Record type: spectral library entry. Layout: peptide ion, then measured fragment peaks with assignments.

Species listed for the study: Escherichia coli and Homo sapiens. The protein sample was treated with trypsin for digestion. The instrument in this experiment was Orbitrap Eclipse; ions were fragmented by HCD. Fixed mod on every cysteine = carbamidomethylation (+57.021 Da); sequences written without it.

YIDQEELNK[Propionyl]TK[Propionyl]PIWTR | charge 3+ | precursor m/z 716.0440
110.071 32
120.081 94
129.102 50
136.075 239 Imm-Y
140.107 322
147.113 38
157.133 35
159.091 50 Imm-W
175.119 87 y1+
181.554 32
183.149 69 int PI-CO
186.123 22
211.144 33 int PI
235.144 22
244.093 62 int DQ
249.160 299 a2+
262.119 44
268.165 25 int K[Propionyl]T-H2O
276.166 61 y2+
277.155 72 b2+
286.176 28 int K[Propionyl]T
299.171 50 int NK[Propionyl]
330.145 29
336.695 83 y5++
357.177 23 int IDQ
357.250 24
373.135 43 int DQE
382.209 22
391.197 38
392.181 33 b3+
413.181 32
428.755 33 y6++
462.246 163 y3+
502.179 46 int DQEE
528.209 72
528.819 48
546.222 61
547.218 31
560.279 30
565.228 48
575.329 51 y4+
608.305 32
615.262 34
645.301 26
649.282 35 b5+
655.356 34 y5-NH3+
672.382 999 y5+
778.325 63 b6+
786.444 26
837.415 24
856.503 207 y6+
891.411 46 b7+
907.454 53
913.424 53
957.550 263 y7+
1005.452 35 b8+
1022.478 28
1038.498 22
1056.629 40
1108.534 26
1141.670 45 y8+
1189.571 55 b9+
1255.715 39 y9+
1272.610 37 b10-H2O+
Confidence in the match: good

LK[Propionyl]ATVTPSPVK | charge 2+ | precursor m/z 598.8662
86.096 157 Imm-L/I
104.053 35
110.071 63
120.081 107
129.102 221 y1-H2O+
130.086 46 y1-NH3+
131.118 31
136.075 105
140.107 537
147.113 118 y1+
157.133 53
173.092 42 int AT
173.128 39 int TV-CO
175.119 80
181.546 31
185.092 33 int PS
185.128 34
185.165 66
186.123 51
187.144 32
197.128 37 int PV
201.087 38
201.123 50 int TV
213.123 69
213.159 33
215.139 38
219.149 33
228.170 52 y2-H2O+
244.165 112
256.165 53 int K[Propionyl]A
262.151 175
281.186 92 b2-NH3+
285.192 32
298.212 393 b2+
299.139 51
320.197 39
343.234 184 y3+
357.213 31 int K[Propionyl]AT
369.250 139 b3+
381.213 40 int PSPV
430.266 37 y4+
432.260 78
452.287 46 b4-H2O+
472.277 66
509.309 41 y5-H2O+
527.319 308 y5+
533.318 46 y10-H2O++
542.324 75 y10++
576.296 33
606.282 43
628.366 156 y6+
720.411 49
727.435 103 y7+
763.374 80
764.376 144
810.465 34 y8-H2O+
828.482 338 y8+
868.451 35
881.509 69 y9-H2O+
899.519 999 y9+
911.446 46
949.430 37
1083.637 38 y10+
1098.623 50
Confidence in the match: good